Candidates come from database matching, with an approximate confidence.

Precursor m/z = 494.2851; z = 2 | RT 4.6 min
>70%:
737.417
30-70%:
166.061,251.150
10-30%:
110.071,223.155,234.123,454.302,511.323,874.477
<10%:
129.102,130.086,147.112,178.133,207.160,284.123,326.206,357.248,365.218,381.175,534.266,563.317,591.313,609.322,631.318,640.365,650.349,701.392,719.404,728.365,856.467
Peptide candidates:
  IHPEGPPLK	probable, 85%
  LHPEGPPLK	outside chance, 10%
Mods: none; Chemical formula: C46H74N12O12; Explained intensity: 77%; Bonds covered: 8 of 8; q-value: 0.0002; Observed mass: 986.556 Da
Peak labels, taking the likeliest candidate: 147.112 [y1]; 357.248 [y3]; 454.302 [y4]; 511.323 [y5]; 640.365 [y6]; 737.417 [y7]; 874.477 [y8]; 251.150 [b2]; 534.266 [b5]; 631.318 [b6]; 728.365 [b7]; 129.102 [y1-H2O]; 130.086 [y1-NH3]; 719.404 [y7-H2O]; 856.467 [y8-H2O]; 223.155 [a2]; 284.123 [int(PEG)]; 365.218 [int(GPPL)]; 381.175 [int(PEGP)]; 591.313 [int(PEGPPL)]; 110.071 [immonium H]

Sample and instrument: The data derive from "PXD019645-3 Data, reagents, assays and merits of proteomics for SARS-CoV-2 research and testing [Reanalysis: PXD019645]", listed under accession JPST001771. Sample details: material: cells. Protease for the digest: trypsin. Analysis was carried out on Orbitrap Fusion Lumos.